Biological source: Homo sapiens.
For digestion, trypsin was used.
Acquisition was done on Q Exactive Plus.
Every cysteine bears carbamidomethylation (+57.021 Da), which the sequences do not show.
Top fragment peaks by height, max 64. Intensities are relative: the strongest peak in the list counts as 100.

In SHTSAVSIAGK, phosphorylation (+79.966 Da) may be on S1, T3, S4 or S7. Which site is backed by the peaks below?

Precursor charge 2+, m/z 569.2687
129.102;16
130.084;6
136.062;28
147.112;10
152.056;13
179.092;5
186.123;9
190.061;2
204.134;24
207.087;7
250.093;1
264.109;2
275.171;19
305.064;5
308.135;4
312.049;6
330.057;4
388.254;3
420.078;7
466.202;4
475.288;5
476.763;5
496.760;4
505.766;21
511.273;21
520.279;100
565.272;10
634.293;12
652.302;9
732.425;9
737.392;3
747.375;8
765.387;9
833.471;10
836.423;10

With the modification at S1, the peptide reads S(ph)HTSAVSIAGK. With the modification on S1 there is a fit to b2 at 305.064 and y9 at 833.471; with it on T3 there is not. Agreement with b2 at 305.064, y8 at 732.425 and y9 at 833.471 is found for S1 but not for S4. The modification must be on S1, not on S7, to fit b2 at 305.064, y8 at 732.425 and y9 at 833.471.

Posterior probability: 0.99
Fragment assignments: y1-H2O 129.102 | y1-NH3 130.084 | y1 147.112 | y2-H2O 186.123 | y2 204.134 | b2-H3PO4 207.087 | y3 275.171 | b2 305.064 | b3-H3PO4 308.135 | y4 388.254 | b5-H3PO4 466.202 | y5 475.288 | y10-H2O 2+ 476.763 | parent-H3PO4 2+ 520.279 | b6-H3PO4 565.272 | b7-H3PO4 652.302 | y8 732.425 | b8-H3PO4 765.387 | y9 833.471 | b9-H3PO4 836.423